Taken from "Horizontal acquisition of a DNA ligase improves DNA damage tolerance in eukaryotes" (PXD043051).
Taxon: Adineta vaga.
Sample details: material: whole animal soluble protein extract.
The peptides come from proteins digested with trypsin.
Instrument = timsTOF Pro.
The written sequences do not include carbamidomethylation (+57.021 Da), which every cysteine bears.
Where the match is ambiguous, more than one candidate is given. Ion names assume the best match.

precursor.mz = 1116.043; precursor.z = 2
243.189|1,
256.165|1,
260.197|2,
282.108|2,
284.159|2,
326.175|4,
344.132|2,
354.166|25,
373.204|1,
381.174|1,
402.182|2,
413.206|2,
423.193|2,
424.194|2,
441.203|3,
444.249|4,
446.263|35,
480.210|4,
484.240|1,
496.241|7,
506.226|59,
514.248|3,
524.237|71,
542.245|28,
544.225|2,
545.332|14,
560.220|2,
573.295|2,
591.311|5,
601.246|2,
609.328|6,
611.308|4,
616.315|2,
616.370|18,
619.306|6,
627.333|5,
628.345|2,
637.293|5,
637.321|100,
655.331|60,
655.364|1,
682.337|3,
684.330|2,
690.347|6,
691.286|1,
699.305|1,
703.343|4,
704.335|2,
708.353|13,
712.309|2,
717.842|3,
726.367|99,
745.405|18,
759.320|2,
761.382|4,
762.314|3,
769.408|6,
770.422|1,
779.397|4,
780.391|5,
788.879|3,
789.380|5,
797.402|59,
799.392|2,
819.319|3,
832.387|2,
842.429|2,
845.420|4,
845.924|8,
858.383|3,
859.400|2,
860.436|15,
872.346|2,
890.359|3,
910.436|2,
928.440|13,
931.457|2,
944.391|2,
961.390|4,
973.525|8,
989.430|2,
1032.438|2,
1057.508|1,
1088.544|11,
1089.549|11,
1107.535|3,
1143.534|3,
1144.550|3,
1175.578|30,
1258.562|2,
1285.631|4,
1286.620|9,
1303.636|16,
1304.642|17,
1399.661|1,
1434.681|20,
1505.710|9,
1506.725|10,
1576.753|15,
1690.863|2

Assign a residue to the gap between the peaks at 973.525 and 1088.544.
The distance between the peaks is 115.019, which fits the residue mass of aspartate (D), 115.027.

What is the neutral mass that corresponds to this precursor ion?
Mass (neutral) 2230.071 Da, computed as (m/z − 1.00728) × 2.

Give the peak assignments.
{"y2 +LK": 260.197, "y4 +GE": 446.263, "y5 +V": 545.332, "y6 +A": 616.370, "y7 +E": 745.405, "y8 +D": 860.436, "y9 +L": 973.525, "y10 +D": 1088.544, "y13 +M(+15.99)QA": 1434.681, "y13(2+)": 717.842, "y14 +A": 1505.710, "y15 +A": 1576.753, "y15(2+)": 788.879, "y16(2+) +I": 845.420, "b3 +(-17.03)-QLE": 354.166, "b4 +S": 441.203, "b5 +T": 542.245, "b6 +I": 655.331, "b7 +A": 726.367, "b8 +A": 797.402, "b11 +M(+15.99)QA": 1143.534, "b12 +D": 1258.562, "y8-H2O": 842.429, "b5-H2O": 524.237, "b6-H2O": 637.321, "b7-H2O": 708.353, "b8-H2O": 779.397, "a3": 326.175, "a4": 413.206, "a5": 514.248, "a6": 627.333, "a8": 769.408, "precursor-NH3(2+)": 1107.535, "int. IAA": 256.165, "y15(2+) M+1": 789.380, "y10 M+1": 1089.549, "y14 M+1": 1506.725}

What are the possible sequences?
(-17.03)-QLESTIAAM(+15.99)QADLDEAVGELK
Assignment confidence: 99%
Other possibilities: none

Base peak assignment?
m/z 637.321 represents b6-H2O, namely the first 6 residues (QLESTI), charge 1+ after loss of water.

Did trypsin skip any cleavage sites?
There are none.